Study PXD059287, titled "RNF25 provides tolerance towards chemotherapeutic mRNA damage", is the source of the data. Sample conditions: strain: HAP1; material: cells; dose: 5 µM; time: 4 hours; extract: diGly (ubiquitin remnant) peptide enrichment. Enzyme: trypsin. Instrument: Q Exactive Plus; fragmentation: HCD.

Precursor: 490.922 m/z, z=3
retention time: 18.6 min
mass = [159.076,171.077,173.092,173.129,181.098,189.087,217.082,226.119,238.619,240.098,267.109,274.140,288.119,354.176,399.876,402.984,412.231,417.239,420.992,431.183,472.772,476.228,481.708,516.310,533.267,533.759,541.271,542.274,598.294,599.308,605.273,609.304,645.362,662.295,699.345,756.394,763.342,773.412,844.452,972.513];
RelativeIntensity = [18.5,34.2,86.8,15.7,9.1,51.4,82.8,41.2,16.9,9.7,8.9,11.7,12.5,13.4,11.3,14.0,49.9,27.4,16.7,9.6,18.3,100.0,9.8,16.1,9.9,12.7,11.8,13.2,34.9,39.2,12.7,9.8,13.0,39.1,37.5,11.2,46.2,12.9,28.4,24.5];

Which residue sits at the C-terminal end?
Residue: lysine (K).

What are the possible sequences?
TATPQQAQEVHEK[Label:2H(4)], probability 99%

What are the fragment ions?
b2 173.092
b3 274.140
int(PQQ) 354.176
y10³⁺ 399.876
y3 417.239
y4 516.310
y9-NH3²⁺ 542.274
y10²⁺ 599.308
b6-H2O 609.304
y5 645.362
y6-NH3 756.394
y6 773.412
y7 844.452
y8 972.513